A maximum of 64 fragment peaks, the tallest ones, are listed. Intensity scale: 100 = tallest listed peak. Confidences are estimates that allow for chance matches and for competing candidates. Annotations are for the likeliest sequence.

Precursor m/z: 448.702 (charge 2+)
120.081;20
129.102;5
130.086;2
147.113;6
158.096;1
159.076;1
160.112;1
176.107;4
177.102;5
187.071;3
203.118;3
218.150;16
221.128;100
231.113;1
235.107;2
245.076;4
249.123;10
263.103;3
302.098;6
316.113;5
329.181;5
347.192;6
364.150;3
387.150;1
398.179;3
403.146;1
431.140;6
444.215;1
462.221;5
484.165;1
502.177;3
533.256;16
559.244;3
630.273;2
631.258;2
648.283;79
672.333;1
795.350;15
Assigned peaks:
221.13: a2
648.28: y6
120.08: Imm-F
533.26: y5
218.15: y2
795.35: y7
249.12: b2
431.14: int. DADE
147.11: y1
302.10: int. DAD
347.19: y3
462.22: y4
129.10: y1-H2O
329.18: y3-H2O
316.11: int. ADE
245.08: int. DE
263.10: int. FD
187.07: int. DA
398.18: y7++
364.15: b3
630.27: y6-H2O
130.09: y1-NH3
235.11: int. FD-CO
631.26: y6-NH3
231.11: b2-H2O
159.08: int. DA-CO
387.15: int. ADEA
Hits:
- TFDADEAK (confidence 99%)
PTMs: none; Molecular formula: C38H57N9O16; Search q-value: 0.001; Source protein: Collagen type XII alpha 1 chain (Col12a1, A0A0G2KAJ7); Protein positions: 2635-2642; Species: Rattus norvegicus

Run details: The sample derives from Rattus norvegicus. Sample conditions: material: decellularized polycaprolactone fiber reinforced biotube. Digestion was done with trypsin. Instrument: Orbitrap Fusion; fragmentation: HCD.